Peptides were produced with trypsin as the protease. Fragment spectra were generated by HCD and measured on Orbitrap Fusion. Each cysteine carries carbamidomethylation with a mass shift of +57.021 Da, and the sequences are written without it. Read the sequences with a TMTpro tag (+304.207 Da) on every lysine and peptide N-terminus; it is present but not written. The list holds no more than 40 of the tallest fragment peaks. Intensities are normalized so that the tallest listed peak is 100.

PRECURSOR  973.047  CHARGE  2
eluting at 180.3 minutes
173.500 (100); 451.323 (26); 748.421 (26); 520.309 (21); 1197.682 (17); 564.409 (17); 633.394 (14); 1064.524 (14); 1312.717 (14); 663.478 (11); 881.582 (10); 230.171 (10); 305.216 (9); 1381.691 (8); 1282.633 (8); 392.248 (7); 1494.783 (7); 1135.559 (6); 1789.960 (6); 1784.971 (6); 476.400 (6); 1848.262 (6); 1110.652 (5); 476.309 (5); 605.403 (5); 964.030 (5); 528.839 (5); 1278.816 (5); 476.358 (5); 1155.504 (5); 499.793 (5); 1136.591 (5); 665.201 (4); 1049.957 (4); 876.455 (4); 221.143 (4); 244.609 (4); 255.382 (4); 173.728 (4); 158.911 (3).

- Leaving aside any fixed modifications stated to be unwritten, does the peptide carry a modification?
  Yes. Modification entry: deamidation on N5.

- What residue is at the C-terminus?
  It is lysine (K).

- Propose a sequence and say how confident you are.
  SGALN(deam)SNDAFVLK (99%)

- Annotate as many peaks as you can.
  [(451.32, "y1"), (748.42, "b5"), (520.31, "b3"), (1197.68, "y8"), (564.41, "y2"), (633.39, "b4"), (1064.52, "b8"), (1312.72, "y9"), (663.48, "y3"), (881.58, "y5"), (305.22, "tag ion"), (1381.69, "b11"), (1282.63, "b10"), (392.25, "b1"), (1494.78, "b12"), (1135.56, "b9"), (1110.65, "y7")]

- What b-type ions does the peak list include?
  b1, b3, b4, b5, b8, b9, b10, b11 and b12.

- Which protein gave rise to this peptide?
  Gelsolin (Gsn, P13020), residues 583 to 595.

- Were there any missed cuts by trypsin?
  No, none.

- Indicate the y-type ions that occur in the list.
  y1, y2, y3, y5, y7, y8 and y9.